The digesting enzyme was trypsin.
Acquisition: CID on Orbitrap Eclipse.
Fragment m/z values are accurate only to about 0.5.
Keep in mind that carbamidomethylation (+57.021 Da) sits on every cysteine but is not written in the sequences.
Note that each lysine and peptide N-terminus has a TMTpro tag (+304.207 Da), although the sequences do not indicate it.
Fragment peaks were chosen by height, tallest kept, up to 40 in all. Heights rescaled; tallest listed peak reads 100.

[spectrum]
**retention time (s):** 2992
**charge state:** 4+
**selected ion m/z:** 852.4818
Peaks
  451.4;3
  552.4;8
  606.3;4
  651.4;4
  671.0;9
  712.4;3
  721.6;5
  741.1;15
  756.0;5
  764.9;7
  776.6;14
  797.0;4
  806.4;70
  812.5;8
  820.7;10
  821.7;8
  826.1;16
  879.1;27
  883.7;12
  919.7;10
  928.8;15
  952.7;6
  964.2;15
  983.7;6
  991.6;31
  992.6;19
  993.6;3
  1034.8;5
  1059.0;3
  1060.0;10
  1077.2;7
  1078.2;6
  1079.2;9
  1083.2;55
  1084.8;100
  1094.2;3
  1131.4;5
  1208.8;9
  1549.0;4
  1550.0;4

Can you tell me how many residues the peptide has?
20 residues long.

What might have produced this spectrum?
ESKEEETSIDVAGKPNEVTK (prob. 99%)

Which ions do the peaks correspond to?
mz,ion
806.4,b14^3
991.6,y6
879.1,b10^2
826.1,y10^2
741.1,y8^2
964.2,b12^2
928.8,b11^2
776.6,y9^2
883.7,y11^2
919.7,b11-H2O^2 or b17^3
1208.8,b14^2
671.0,b6^2
552.4,y2
764.9,b8^2
952.7,b18^3
721.6,b7^2
651.4,y3
606.3,b5^2
451.4,y1

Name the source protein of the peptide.
Monocarboxylate transporter 1 (SLC16A1, P53985), residues 460 to 479.

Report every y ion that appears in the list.
y1, y2, y3, y6, y8, y9, y10 and y11.

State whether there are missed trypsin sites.
Missed after K3; count 1.